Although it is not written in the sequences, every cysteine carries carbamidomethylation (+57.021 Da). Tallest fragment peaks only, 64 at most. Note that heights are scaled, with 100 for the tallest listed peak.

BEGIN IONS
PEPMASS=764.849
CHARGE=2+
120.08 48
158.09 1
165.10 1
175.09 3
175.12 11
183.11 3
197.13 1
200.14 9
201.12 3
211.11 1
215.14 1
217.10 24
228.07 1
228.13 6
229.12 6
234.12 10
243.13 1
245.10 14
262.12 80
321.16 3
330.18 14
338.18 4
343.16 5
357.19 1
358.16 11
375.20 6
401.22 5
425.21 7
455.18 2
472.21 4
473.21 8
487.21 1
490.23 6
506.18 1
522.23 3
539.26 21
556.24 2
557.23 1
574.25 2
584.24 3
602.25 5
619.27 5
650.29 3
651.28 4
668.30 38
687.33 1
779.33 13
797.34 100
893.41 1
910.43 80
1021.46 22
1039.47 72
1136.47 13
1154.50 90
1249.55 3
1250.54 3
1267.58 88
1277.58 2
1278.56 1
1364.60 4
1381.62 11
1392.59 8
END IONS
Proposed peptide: FNLDEIEENSYR (0.99)
PTMs: none
Chemical formula: C66H97N17O25
Calculated mass: 1527.6842 Da
Cleavages seen: 11 of 11
Ion assignments: immonium F (120.08), y1-NH3 (158.09), y1 (175.12), internal NL-CO (200.14), internal LD-CO (201.12), internal EI-CO (215.14), internal NL (228.13), internal LD (229.12), a2 (234.12), internal EI (243.13), b2-NH3 (245.10), b2 (262.12), y2-NH3 (321.16), y2 (338.18), internal NLD (343.16), b3-H2O (357.19), internal LDE (358.16), b3 (375.20), y3 (425.21), internal NLDE (472.21), b4-NH3 (473.21), b4 (490.23), y4-NH3 (522.23), y4 (539.26), b5-NH3 (602.25), b5 (619.27), y5-H2O (650.29), y5-NH3 (651.28), y5 (668.30), y6-H2O (779.33), y6 (797.34), y7 (910.43), y8-H2O (1021.46), y8 (1039.47), y9 (1154.50), y10 (1267.58), y11-NH3 (1364.60), y11 (1381.62)

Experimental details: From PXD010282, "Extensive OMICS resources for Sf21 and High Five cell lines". Species listed for the study: Spodoptera frugiperda and Trichoplusia ni. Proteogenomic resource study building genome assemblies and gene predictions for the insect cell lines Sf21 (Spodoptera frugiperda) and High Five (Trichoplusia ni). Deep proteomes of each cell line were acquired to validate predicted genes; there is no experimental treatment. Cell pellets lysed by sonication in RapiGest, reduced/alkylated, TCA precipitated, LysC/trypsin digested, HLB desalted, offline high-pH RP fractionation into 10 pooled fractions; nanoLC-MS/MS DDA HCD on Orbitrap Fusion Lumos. Conditions of this sample: strain: High Five; material: cells; extract: tryptic peptides, high pH reversed-phase prefractionated; method: MaxQuant Andromeda peak list, HCD FTMS. The protease here was trypsin. These are deconvoluted peaks, so an ion of higher charge, the precursor included, can appear at its 1+ m/z.